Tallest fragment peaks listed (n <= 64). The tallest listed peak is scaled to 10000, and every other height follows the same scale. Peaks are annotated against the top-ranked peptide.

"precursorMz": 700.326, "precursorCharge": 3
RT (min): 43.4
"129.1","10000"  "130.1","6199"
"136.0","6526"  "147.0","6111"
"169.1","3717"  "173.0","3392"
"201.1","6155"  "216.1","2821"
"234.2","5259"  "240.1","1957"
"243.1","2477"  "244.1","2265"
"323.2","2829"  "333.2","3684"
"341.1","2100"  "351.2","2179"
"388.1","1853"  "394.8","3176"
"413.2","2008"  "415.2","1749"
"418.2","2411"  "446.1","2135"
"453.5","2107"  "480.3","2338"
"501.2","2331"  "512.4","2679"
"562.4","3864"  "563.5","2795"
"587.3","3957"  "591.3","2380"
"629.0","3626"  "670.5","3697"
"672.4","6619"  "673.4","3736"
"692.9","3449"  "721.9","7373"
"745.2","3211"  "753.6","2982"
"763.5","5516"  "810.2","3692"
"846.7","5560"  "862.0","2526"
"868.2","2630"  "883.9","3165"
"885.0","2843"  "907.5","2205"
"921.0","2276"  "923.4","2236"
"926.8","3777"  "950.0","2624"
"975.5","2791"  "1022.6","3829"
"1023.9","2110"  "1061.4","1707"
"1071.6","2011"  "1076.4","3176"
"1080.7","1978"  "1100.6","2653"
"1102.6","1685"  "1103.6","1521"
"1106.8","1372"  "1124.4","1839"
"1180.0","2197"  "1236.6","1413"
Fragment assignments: 129.1 -> y1-H2O+, 147.0 -> y1+, 216.1 -> y2-H2O+, 234.2 -> y2+, 333.2 -> b3+, 480.3 -> b4+, 512.4 -> b9++, 562.4 -> y5+, 810.2 -> y14++, 846.7 -> y7+, 868.2 -> b15-H2O++, 883.9 -> y15++, 975.5 -> y8+, 1076.4 -> y9+, 1124.4 -> b10+
Interpretation: FGQM[Oxidation]LGQNMTEFHSQISK
Assignment confidence: strong, 95%
Molecular formula: C90H139N25O29S2
Monoisotopic mass: 2097.9612 Da
Intensity explained: 29%
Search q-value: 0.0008
Observed mass: 2097.956 Da
Order taken from the database: F1-Q3, L5-M9, F12-H13, S14-I16

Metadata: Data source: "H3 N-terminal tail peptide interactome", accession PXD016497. Source species: Xenopus laevis. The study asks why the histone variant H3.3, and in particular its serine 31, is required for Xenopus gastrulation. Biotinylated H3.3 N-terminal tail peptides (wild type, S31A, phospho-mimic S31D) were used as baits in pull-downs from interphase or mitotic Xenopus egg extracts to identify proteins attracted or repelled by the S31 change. The sample: material: egg extract; extract: biotinylated H3.3 N-terminal tail peptide pull-down, streptavidin beads. The digesting enzyme was trypsin. Spectra were recorded on Orbitrap Fusion using HCD fragmentation. Fragment masses are of low resolution, good to about 0.5 m/z.